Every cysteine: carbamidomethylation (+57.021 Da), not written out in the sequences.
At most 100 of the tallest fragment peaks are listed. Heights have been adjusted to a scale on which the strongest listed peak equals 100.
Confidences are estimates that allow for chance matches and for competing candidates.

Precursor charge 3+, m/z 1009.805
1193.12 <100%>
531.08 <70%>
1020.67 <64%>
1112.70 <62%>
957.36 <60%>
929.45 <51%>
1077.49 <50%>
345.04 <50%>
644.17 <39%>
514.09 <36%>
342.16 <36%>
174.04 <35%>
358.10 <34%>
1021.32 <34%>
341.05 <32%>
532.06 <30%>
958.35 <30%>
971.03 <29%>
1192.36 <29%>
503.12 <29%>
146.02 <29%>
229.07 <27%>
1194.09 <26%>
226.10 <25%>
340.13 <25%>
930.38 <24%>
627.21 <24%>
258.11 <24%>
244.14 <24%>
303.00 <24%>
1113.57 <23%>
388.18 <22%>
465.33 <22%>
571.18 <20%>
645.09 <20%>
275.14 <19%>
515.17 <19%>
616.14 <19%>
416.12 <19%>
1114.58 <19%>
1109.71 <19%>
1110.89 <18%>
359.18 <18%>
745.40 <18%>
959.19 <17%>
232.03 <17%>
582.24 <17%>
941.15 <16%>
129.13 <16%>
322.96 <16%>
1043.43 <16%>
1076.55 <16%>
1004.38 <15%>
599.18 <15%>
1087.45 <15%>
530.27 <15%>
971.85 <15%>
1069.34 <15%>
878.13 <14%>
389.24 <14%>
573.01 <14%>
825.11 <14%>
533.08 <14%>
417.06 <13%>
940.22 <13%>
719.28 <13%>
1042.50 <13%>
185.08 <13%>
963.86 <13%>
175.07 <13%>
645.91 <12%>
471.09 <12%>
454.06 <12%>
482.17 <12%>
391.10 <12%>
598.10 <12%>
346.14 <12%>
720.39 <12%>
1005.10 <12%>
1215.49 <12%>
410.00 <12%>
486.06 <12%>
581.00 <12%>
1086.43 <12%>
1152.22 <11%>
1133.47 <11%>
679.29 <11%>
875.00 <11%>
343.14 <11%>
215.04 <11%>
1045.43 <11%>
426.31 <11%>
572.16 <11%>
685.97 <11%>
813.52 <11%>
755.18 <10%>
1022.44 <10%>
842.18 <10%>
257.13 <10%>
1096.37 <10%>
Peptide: (+42.01)-MENNICAIVEYEYAAKEPDELDLQK, probability 0.99
Modified residues: acetylation on the N-terminus | Theoretical neutral mass: 3026.3889 Da | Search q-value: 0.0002 | Organism: Drosophila melanogaster | Observed mass: 3026.393 Da
Ion assignments:
ion	m/z
y2	275.14
y3	388.18
y6	745.40
y8	957.36
y9	1086.43
y12²⁺	679.29
y14²⁺	825.11
y16²⁺	971.03
y17²⁺	1020.67
y18²⁺	1077.49
y19²⁺	1112.70
b1	174.04
b2	303.00
b4	531.08
b5	644.17
b9	1087.45
b4-NH3	514.09
a1	146.02
y4 or a4	503.12
a5 or y5	616.14
b4 iso1	532.06
b5 iso1	645.09
y8 iso1	958.35

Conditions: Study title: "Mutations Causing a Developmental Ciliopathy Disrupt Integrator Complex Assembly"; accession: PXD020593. The study's record names Drosophila melanogaster and Homo sapiens. Enzymatic digestion was performed using trypsin. Instrument for these spectra: Orbitrap Fusion. Low-resolution MS/MS; allow 0.5 m/z on fragment masses.